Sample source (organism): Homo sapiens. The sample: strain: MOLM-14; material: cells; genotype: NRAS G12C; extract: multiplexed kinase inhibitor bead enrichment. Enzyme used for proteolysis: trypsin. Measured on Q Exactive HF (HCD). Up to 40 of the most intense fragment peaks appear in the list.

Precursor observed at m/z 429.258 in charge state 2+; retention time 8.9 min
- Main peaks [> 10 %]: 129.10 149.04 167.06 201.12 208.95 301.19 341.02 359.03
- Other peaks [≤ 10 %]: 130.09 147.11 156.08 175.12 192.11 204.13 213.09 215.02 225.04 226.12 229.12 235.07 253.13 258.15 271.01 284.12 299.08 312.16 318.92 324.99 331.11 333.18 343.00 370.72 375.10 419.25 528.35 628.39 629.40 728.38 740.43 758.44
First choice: VETVKPGK [secure]
Modifications: none | Formula: C38H68N10O12 | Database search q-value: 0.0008 | Protein: Nucleolar protein 8 (NOL8, Q76FK4) | Residues: 1063-1070
Labelled peaks: y1 = 147.11, y2 = 204.13, y3 = 301.19, y5 = 528.35, y6 = 629.40, y7 = 758.44, b2 = 229.12, y1-H2O = 129.10, y1-NH3 = 130.09, y7-H2O = 740.43, y7-H2O^2 = 370.72, b3-H2O = 312.16, a2 = 201.12